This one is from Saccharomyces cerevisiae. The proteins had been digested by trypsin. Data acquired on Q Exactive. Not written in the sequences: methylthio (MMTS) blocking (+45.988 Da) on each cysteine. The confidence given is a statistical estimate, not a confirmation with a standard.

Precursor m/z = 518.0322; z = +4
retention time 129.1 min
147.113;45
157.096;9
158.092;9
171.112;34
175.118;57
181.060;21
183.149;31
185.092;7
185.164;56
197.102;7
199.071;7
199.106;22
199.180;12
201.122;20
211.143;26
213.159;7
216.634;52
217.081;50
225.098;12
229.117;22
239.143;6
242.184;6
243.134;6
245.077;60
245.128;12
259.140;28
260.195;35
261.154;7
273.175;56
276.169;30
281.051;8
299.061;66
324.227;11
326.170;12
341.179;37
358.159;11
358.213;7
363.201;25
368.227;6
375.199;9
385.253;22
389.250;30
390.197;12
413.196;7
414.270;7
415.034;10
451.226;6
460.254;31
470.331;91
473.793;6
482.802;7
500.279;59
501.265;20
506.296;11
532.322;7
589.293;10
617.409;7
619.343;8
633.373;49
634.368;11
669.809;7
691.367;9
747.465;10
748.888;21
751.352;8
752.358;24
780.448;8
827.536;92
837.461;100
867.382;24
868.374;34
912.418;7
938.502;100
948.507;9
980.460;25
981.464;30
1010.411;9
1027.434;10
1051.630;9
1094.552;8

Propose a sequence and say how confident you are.
FKSPIDNSESHPFIPLLK
Est. probability: 99%

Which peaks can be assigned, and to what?
147.113: y1
260.195: y2
470.331: y4
827.536: y7
414.270: y7++
482.802: y8++
1051.630: y9
691.367: y12++
748.888: y13++
276.169: b2
363.201: b3
460.254: b4
242.184: y2-H2O
259.140: b2-NH3
324.227: internal IPL
326.170: internal PID
358.213: internal PFI

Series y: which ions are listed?
y1, y2, y4, y7, y8, y9, y12 and y13.